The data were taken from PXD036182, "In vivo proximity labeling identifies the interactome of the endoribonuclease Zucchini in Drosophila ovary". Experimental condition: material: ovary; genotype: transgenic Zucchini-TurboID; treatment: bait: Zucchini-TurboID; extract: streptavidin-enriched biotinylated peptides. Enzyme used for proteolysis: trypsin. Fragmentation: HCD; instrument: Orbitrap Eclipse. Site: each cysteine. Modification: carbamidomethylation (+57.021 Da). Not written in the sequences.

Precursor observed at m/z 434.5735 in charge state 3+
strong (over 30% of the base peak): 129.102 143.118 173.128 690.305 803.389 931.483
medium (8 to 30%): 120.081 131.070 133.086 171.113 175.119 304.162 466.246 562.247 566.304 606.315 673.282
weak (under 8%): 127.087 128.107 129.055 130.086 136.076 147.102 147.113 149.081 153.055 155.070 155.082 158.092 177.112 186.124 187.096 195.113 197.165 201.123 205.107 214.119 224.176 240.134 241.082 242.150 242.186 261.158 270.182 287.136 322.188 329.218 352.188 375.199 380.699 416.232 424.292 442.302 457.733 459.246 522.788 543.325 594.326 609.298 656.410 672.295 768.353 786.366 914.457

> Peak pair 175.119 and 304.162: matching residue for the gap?
Difference 129.043, in line with glutamate (E) (residue mass 129.043).

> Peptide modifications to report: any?
Negative.

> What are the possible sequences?
1. GISIKLQEEER (99%)

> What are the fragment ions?
a(2)+ (143.118), y(6)+ (803.389), int. IS-CO (173.128), y(5)+ (690.305), y(7)+ (931.483), y(7)++ (466.246), y(1)+ (175.119), y(2)+ (304.162), y(4)+ (562.247), b(2)+ (171.113), y(5)-NH3+ (673.282), y(9)++ (566.304), int. ISIK (442.302), y(5)-H2O+ (672.295), y(7)-NH3++ (457.733), int. IS (201.123), int. IK (242.186), y(1)-NH3+ (158.092), y(7)-NH3+ (914.457), y(8)++ (522.788), int. LQ (242.150), y(6)-NH3+ (786.366), int. SIK (329.218), b(3)-H2O+ (240.134), y(2)-NH3+ (287.136)

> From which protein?
Small ribosomal subunit protein eS17 (RpS17, P17704), residues 68 to 78.

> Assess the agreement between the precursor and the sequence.
The m/z calculates to 434.5735, so the error is 0.0 ppm.

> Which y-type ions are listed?
y1, y2, y4, y5, y6, y7, y8 and y9.

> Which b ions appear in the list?
b2.